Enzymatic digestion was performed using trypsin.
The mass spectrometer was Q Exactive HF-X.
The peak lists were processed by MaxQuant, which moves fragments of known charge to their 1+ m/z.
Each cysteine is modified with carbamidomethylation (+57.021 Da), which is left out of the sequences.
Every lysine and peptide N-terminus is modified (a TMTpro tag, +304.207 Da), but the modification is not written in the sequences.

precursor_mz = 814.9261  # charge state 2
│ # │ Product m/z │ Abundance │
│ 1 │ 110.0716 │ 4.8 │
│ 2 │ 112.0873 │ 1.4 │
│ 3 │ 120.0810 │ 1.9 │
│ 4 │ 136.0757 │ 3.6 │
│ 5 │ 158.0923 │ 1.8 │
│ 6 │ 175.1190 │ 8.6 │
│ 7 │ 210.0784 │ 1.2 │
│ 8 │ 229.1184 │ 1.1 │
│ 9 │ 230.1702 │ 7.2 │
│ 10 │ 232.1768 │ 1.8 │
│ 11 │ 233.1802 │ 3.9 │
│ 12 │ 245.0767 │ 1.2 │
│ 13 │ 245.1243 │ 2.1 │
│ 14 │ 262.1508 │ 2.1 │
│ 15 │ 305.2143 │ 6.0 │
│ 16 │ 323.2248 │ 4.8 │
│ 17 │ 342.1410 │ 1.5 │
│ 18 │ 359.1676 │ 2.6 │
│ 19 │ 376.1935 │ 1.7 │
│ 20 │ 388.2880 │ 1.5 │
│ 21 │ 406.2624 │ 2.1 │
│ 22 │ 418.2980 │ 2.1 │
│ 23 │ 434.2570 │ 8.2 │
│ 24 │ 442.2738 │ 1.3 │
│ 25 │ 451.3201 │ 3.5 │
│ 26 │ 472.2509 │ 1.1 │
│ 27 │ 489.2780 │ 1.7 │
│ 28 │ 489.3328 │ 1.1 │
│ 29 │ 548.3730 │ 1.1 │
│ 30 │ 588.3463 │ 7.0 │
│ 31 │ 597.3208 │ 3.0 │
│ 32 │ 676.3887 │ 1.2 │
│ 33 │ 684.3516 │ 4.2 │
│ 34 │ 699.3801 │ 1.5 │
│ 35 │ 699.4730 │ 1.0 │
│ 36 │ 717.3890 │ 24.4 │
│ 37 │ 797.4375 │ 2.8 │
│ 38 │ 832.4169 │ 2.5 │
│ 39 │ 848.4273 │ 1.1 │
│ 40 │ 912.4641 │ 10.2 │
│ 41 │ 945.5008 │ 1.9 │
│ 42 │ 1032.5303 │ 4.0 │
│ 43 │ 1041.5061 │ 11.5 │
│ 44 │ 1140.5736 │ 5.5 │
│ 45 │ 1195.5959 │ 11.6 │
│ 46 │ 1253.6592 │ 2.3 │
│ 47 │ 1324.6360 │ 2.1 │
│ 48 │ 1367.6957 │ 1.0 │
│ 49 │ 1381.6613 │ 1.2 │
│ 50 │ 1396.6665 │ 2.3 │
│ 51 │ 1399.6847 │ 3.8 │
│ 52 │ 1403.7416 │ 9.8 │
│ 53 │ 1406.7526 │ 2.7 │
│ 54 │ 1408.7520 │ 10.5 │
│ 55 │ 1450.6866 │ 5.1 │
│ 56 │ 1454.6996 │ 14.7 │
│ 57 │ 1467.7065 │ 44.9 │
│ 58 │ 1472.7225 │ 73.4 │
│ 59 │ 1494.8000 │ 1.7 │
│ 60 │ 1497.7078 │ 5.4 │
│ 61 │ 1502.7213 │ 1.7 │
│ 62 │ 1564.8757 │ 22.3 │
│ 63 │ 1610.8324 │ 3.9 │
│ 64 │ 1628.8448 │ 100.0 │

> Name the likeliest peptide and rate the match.
EYSLDEVLNSR
Assignment confidence: confident, 99%

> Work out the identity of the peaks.
  175.1190 y1
  262.1508 y2
  376.1935 y3
  489.2780 y4
  588.3463 y5
  717.3890 y6
  832.4169 y7
  945.5008 y8
  1032.5303 y9
  1195.5959 y10
  434.2570 b1
  597.3208 b2
  684.3516 b3
  797.4375 b4
  912.4641 b5
  1041.5061 b6
  1140.5736 b7
  1253.6592 b8
  1367.6957 b9
  158.0923 y1-NH3
  245.1243 y2-NH3
  359.1676 y3-NH3
  472.2509 y4-NH3
  699.3801 y6-H2O
  406.2624 a1
  1628.8448 p
  112.0873 Imm-R-NH3
  136.0757 Imm-Y
  305.2143 cleaved tag

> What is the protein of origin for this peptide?
Sterol carrier protein 2 (SCP2, A0A9F2WCJ2), residues 200 to 210.

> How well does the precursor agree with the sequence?
From the calculated m/z, 814.9262, an error of -0.1 ppm follows.